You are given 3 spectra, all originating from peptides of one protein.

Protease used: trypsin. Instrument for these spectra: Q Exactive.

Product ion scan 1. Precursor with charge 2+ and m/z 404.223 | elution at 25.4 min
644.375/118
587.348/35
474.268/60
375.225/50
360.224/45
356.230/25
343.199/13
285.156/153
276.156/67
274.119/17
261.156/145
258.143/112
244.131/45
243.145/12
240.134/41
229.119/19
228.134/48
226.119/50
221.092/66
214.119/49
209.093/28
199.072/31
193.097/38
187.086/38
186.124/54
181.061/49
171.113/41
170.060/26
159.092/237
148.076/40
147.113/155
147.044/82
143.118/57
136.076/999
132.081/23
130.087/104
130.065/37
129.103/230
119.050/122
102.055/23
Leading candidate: YGLNVNK, confident
Peaks accounted for:
644.375/118 <y6>
587.348/35 <y5>
474.268/60 <y4>
375.225/50 <unknown>
360.224/45 <y3>
356.230/25 <unknown>
343.199/13 <y3-NH3>
285.156/153 <int GLN>
276.156/67 <unknown>
274.119/17 <unknown>
261.156/145 <y2>
258.143/112 <unknown>
244.131/45 <y2-NH3>
243.145/12 <y2-H2O>
240.134/41 <unknown>
229.119/19 <unknown>
228.134/48 <int LN>
226.119/50 <unknown>
221.092/66 <b2>
214.119/49 <int NV>
209.093/28 <unknown>
199.072/31 <unknown>
193.097/38 <a2>
187.086/38 <unknown>
186.124/54 <int NV-CO>
181.061/49 <unknown>
171.113/41 <int GL>
170.060/26 <unknown>
159.092/237 <unknown>
148.076/40 <unknown>
147.113/155 <y1>
147.044/82 <unknown>
143.118/57 <int GL-CO>
136.076/999 <immonium Y>
132.081/23 <unknown>
130.087/104 <y1-NH3>
130.065/37 <unknown>
129.103/230 <y1-H2O>
119.050/122 <unknown>
102.055/23 <unknown>

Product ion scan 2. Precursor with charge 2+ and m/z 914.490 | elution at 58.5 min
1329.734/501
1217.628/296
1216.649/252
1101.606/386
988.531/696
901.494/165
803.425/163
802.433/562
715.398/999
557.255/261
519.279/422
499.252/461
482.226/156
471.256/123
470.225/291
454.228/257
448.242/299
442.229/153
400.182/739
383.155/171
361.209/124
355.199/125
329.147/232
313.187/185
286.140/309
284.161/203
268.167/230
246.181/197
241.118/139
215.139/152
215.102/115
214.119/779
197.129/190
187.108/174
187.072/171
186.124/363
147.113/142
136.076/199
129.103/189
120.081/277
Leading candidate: ADVNVLDISVSPVASDVK, confident
Peaks accounted for:
1329.734/501 <y13>
1217.628/296 <unknown>
1216.649/252 <y12>
1101.606/386 <y11>
988.531/696 <y10>
901.494/165 <y9>
803.425/163 <unknown>
802.433/562 <y8>
715.398/999 <y7>
557.255/261 <unknown>
519.279/422 <y5>
499.252/461 <b5>
482.226/156 <b5-NH3>
471.256/123 <a5>
470.225/291 <int PVASD>
454.228/257 <unknown>
448.242/299 <y4>
442.229/153 <int NVLD>
400.182/739 <b4>
383.155/171 <b4-NH3>
361.209/124 <y3>
355.199/125 <int SPVA>
329.147/232 <int DVN>
313.187/185 <int VNV>
286.140/309 <b3>
284.161/203 <int VSP>
268.167/230 <int PVA>
246.181/197 <y2>
241.118/139 <unknown>
215.139/152 <unknown>
215.102/115 <int DV>
214.119/779 <int VN>
197.129/190 <int PV>
187.108/174 <int SV>
187.072/171 <b2>
186.124/363 <int VN-CO>
147.113/142 <y1>
136.076/199 <unknown>
129.103/189 <y1-H2O>
120.081/277 <unknown>

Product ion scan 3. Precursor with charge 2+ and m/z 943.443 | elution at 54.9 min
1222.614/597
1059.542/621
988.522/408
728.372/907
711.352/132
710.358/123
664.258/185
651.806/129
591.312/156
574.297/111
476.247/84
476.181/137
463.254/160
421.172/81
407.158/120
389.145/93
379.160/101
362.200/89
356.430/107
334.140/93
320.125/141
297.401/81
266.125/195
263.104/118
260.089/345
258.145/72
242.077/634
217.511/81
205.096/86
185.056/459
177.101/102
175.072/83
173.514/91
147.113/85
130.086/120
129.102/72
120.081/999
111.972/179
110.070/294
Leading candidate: DSGFDAAYAFIHQTSQK, confident
Peaks accounted for:
1222.614/597 <y10>
1059.542/621 <y9>
988.522/408 <y8>
728.372/907 <y6>
711.352/132 <y6-NH3>
710.358/123 <y6-H2O>
664.258/185 <b7>
651.806/129 <unknown>
591.312/156 <y5>
574.297/111 <unknown>
476.247/84 <unknown>
476.181/137 <unknown>
463.254/160 <y4>
421.172/81 <int DAAY>
407.158/120 <b4>
389.145/93 <b4-H2O>
379.160/101 <a4>
362.200/89 <y3>
356.430/107 <unknown>
334.140/93 <int FDA>
320.125/141 <int GFD>
297.401/81 <unknown>
266.125/195 <int HQ>
263.104/118 <int FD>
260.089/345 <b3>
258.145/72 <y2-NH3>
242.077/634 <b3-H2O>
217.511/81 <unknown>
205.096/86 <int GF>
185.056/459 <b2-H2O>
177.101/102 <int GF-CO>
175.072/83 <a2>
173.514/91 <unknown>
147.113/85 <y1>
130.086/120 <y1-NH3>
129.102/72 <y1-H2O>
120.081/999 <immonium F>
111.972/179 <unknown>
110.070/294 <immonium H>

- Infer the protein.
  Uncharacterized protein (TPE_2681, S6A280, Treponema pedis).

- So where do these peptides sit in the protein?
  YGLNVNK (248-254), DSGFDAAYAFIHQTSQK (294-310), ADVNVLDISVSPVASDVK (338-355).

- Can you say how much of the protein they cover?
  Sequence coverage is 11% (42 of 398 residues).